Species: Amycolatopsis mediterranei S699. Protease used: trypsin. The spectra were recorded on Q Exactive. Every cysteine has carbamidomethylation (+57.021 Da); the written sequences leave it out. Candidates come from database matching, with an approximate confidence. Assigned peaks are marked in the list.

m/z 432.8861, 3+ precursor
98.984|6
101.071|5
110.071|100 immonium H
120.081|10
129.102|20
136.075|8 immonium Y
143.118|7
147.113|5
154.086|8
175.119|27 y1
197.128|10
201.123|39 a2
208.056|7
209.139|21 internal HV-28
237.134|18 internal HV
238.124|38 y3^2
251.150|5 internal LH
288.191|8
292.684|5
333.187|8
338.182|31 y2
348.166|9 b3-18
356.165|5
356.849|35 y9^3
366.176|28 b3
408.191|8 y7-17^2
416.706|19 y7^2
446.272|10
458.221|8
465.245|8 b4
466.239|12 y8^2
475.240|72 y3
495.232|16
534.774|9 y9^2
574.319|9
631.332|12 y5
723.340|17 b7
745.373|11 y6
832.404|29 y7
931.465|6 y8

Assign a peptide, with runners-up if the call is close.
DLHVSNGVHYR [0.99]